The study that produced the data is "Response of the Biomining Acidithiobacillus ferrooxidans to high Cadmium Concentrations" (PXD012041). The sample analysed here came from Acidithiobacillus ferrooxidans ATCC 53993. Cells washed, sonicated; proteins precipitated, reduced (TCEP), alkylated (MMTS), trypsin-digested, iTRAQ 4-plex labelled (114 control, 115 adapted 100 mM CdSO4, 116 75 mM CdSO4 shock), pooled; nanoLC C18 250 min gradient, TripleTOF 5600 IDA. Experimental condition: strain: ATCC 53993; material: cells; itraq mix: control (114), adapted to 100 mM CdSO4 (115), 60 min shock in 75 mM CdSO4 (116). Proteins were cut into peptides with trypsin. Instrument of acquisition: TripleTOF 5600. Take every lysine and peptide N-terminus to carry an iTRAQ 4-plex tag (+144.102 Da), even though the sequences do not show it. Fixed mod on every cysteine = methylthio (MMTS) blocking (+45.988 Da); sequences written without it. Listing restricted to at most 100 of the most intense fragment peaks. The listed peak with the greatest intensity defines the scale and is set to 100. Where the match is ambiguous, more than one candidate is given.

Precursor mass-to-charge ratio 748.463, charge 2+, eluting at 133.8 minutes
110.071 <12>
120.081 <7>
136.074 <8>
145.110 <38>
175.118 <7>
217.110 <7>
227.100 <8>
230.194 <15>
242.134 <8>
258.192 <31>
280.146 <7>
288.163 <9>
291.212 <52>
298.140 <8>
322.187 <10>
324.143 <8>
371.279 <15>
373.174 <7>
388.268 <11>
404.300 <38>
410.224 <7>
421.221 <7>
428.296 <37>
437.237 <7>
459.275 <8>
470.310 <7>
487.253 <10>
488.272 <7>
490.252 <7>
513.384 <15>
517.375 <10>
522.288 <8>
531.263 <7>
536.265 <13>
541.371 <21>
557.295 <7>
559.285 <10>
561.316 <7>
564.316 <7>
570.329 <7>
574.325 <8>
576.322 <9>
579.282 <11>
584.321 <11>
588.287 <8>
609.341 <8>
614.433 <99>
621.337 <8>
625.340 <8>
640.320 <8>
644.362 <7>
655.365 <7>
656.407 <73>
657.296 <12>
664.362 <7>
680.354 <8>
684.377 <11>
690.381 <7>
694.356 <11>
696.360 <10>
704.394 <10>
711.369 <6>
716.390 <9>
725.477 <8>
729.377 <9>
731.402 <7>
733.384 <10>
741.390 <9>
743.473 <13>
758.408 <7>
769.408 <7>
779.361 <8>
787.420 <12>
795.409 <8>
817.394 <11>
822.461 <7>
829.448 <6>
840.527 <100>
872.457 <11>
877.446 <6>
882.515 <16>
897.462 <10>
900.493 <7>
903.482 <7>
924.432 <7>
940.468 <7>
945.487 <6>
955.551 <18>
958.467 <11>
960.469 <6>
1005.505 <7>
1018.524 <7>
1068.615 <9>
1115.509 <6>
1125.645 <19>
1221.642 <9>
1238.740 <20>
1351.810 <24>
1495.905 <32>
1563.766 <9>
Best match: LLGLDPEPLLK
Certainty: secure
Mods: only the fixed ones; Chemical formula: C65[13C]6H122N14[15N]2O18; Cleavages seen: 10 of 10; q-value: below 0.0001; From protein: Helix-turn-helix domain-containing protein (DN052_16105, A0A2W1KB58); Residues: 65-75; Organism: Acidithiobacillus ferrooxidans
Peak identities:
m/z 145.110: tag ion
m/z 227.100: PE internal
m/z 230.194: a1
m/z 258.192: b1
m/z 291.212: y1
m/z 371.279: b2
m/z 404.300: y2
m/z 428.296: b3
m/z 437.237: PEPL internal
m/z 517.375: y3
m/z 614.433: y4
m/z 656.407: b5
m/z 743.473: y5
m/z 840.527: y6
m/z 955.551: y7
m/z 1125.645: y9
m/z 1238.740: y10